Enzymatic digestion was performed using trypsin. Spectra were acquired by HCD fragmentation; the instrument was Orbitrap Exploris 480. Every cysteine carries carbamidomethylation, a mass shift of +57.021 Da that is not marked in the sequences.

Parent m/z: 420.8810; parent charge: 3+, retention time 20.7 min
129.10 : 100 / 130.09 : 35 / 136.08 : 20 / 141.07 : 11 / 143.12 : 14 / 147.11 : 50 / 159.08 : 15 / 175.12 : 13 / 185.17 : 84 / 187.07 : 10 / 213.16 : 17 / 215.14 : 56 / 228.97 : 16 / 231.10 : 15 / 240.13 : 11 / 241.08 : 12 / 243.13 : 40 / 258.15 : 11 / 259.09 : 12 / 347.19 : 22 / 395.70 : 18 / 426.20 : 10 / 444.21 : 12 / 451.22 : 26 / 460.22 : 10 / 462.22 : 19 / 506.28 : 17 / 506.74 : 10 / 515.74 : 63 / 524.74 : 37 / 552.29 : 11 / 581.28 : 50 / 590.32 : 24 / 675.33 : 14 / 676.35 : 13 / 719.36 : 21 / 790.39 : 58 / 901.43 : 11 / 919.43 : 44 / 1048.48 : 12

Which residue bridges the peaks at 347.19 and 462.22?
Gap 115.03: aspartate (D), residue mass 115.03.

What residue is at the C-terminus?
Lysine, written K.

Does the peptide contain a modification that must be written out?
Affirmative: deamidation on Q4.

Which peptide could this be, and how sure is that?
* VLEQ[Deamidated]AEKDAEK: 0.99

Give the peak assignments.
y1-H2O 129.10
y1-NH3 130.09
y1 147.11
internal DA-CO 159.08
a2 185.17
internal DA 187.07
b2 213.16
internal LE-CO 215.14
internal EQ[Deamidated]-CO 231.10
internal EQ[Deamidated]-H2O 241.08
internal LE 243.13
y2-H2O 258.15
internal EQ[Deamidated] 259.09
y3 347.19
y7²⁺ 395.70
y4-H2O 444.21
y8-H2O²⁺ 451.22
y8²⁺ 460.22
y4 462.22
y9-H2O²⁺ 515.74
y9²⁺ 524.74
y10²⁺ 581.28
y5 590.32
y6 719.36
y7 790.39
y8-H2O 901.43
y8 919.43
y9 1048.48

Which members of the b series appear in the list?
b2.

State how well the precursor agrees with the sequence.
The theoretical m/z is 420.8821, which gives an error of -2.6 ppm.

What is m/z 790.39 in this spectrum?
At m/z 790.39 the ion is y7, which denotes the last 7 residues (AEKDAEK), charge 1+.

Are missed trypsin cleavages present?
Cleavage did not occur after K7; the total is 1.